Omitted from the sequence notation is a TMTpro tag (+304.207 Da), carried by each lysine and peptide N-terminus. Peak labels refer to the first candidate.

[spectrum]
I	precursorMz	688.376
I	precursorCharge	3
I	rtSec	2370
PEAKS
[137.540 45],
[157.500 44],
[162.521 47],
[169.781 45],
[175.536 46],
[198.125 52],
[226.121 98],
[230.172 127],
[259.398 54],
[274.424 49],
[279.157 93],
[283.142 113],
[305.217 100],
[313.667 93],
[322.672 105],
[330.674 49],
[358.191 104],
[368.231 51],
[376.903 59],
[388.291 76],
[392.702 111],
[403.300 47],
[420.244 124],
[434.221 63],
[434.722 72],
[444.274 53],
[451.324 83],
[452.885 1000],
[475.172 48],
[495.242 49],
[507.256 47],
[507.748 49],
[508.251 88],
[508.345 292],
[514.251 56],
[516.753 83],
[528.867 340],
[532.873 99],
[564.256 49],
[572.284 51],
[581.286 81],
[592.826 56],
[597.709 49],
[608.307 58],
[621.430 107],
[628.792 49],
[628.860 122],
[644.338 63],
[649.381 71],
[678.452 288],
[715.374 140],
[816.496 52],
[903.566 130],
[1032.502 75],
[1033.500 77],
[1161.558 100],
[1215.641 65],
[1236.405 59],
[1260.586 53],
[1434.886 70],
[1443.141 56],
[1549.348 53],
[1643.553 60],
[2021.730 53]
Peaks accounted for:
y1 +K 451.324
y2 +G 508.345
y3 +L 621.430
y4 +G 678.452
y6 +PQ 903.566
b1 +D 420.244
b2^2+ +H 279.157
b3 +S 644.338
b3^2+ 322.672
b4 +A 715.374
b4^2+ 358.191
b7 +STE 1032.502
b7^2+ 516.753
b3-H2O^2+ 313.667
b5-H2O^2+ 392.702
b7-H2O^2+ 507.748
internal PQG 283.142
intact tag 305.217
b7 isotope 1033.500
Top hit: DHSASTEQPQGLGK [99%]
Chemical formula: C75[13C]14H145N21[15N]4O30
Calculated mass: 2062.0940 Da
Matched intensity: 36%
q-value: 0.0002
Precursor neutral mass: 2062.106 Da
Residues whose order the peaks leave open: S5-E7, P9-Q10

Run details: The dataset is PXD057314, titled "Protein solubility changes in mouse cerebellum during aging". Sample: Mus musculus. Digestion: trypsin. The mass spectrometer used was Orbitrap Exploris 480, with HCD as the fragmentation method.